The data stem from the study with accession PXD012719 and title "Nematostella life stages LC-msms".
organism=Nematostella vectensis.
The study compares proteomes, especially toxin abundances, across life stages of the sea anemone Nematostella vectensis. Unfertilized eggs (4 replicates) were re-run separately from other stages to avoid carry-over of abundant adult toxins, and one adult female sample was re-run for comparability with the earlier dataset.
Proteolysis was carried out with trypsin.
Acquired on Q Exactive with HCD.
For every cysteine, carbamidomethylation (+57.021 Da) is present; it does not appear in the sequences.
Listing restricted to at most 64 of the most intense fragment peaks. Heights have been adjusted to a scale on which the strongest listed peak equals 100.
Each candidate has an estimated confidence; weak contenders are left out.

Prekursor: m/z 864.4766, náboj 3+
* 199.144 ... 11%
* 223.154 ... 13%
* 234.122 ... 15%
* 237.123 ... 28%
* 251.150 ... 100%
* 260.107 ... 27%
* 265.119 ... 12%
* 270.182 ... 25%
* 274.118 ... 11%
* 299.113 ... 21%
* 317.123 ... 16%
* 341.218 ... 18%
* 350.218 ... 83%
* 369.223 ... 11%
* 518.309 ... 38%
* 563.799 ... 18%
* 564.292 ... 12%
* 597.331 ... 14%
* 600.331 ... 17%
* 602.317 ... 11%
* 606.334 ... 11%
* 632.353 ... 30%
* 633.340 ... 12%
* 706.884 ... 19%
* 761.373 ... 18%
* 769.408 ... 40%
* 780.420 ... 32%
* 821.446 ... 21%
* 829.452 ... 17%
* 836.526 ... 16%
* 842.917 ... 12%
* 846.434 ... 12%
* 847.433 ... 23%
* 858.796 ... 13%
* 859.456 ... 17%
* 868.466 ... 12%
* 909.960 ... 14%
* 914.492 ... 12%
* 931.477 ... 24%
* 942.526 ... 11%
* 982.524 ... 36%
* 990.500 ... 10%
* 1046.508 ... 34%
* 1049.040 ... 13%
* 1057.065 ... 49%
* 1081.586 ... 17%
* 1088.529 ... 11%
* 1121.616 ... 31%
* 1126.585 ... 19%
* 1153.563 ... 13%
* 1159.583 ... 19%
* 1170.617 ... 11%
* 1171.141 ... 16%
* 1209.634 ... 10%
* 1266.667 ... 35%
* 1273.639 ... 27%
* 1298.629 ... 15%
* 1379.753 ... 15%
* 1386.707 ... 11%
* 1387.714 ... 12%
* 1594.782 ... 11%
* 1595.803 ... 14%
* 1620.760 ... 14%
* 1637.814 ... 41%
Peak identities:
y4	518.31
y5	632.35
y6	769.41
y7	868.47
y8	982.52
y9	1081.59
y10	1209.63
y11	1266.67
y12	1379.75
y19^2	1057.07
b2	251.15
b3	350.22
b11^2	606.33
b11-18^2	597.33
a2	223.15
Putative peptide: LHVKPSISTFTLGQVNVHNPFVR as its M+1 isotope (85%)
Molecular formula: C119H188N34O31; Theoretical neutral mass: 2589.4180 Da; Share of listed intensity explained: 37%; Bonds covered: 12 of 22; Measured neutral mass: 2590.408 Da (M+1 peak); Residues the ladder does not order: L1-H2, P5-T11, P20-R23